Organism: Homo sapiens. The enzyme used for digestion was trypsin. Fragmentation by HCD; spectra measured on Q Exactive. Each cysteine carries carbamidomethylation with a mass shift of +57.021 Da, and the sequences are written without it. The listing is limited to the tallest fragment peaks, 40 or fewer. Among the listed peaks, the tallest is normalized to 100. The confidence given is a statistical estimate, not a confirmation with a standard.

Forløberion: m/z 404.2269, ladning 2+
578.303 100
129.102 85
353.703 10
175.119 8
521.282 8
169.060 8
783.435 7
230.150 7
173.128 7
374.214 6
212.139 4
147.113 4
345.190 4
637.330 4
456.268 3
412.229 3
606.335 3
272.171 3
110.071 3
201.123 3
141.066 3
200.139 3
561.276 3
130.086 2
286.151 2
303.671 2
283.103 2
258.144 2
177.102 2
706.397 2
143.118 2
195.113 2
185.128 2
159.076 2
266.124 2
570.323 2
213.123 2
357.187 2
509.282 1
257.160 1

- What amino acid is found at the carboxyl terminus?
  Arginine, written R.

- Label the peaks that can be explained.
  y1 = 175.12, y3 = 374.21, y4 = 521.28, y5 = 578.30, y6 = 706.40, y6²⁺ = 353.70, b2 = 230.15, y2-NH3 = 286.15, y3-NH3 = 357.19, y5-NH3 = 561.28, y6-NH3²⁺ = 345.19, b2-H2O = 212.14, b2-NH3 = 213.12

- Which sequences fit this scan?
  {"TKGFAQR": 0.99}

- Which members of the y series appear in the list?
  y1, y3, y4, y5 and y6.

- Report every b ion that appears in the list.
  b2.

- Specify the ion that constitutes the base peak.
  For m/z 578.303, the assignment is y5: the last 5 residues (GFAQR), charge 1+.